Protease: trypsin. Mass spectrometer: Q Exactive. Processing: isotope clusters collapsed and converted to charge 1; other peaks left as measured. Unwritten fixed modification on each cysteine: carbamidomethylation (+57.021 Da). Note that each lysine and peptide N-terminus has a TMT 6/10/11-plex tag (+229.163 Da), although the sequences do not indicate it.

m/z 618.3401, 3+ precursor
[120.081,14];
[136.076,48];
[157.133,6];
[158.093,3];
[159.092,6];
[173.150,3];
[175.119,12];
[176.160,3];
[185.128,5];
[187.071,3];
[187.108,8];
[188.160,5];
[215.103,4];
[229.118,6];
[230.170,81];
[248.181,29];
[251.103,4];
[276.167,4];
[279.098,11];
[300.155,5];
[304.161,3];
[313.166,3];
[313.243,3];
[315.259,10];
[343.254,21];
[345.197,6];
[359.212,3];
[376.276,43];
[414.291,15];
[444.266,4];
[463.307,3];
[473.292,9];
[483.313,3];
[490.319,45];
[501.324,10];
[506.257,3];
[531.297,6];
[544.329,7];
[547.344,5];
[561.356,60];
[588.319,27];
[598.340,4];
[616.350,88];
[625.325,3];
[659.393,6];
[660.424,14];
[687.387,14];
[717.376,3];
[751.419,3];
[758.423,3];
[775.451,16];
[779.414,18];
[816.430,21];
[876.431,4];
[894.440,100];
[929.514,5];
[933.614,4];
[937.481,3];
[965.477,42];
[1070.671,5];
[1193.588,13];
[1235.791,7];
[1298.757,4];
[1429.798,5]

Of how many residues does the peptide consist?
Its length is 13 residues.

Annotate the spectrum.
376.276 -> y1, 490.319 -> y2, 561.356 -> y3, 660.424 -> y4, 775.451 -> y5, 343.254 -> b1, 414.291 -> b2, 501.324 -> b3, 616.350 -> b4, 779.414 -> b5, 894.440 -> b6, 965.477 -> b7, 1193.588 -> b9, 473.292 -> y2-NH3, 544.329 -> y3-NH3, 758.423 -> y5-NH3, 483.313 -> b3-H2O, 598.340 -> b4-H2O, 876.431 -> b6-H2O, 315.259 -> a1, 751.419 -> a5, 937.481 -> a7, 157.133 -> int AL-CO, 185.128 -> int AL, 187.071 -> int DA, 187.108 -> int DV-CO, 215.103 -> int DV, 229.118 -> int LD, 251.103 -> int DY-CO, 279.098 -> int DY, 300.155 -> int DAL, 136.076 -> immonium Y, 230.170 -> cleaved tag

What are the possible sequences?
1. LASDYDALDVANK (99%)

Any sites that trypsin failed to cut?
Zero.

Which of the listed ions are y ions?
y1, y2, y3, y4 and y5.

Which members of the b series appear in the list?
b1, b2, b3, b4, b5, b6, b7 and b9.

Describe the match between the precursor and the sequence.
Theoretical m/z 618.3401; mass error 0.0 ppm.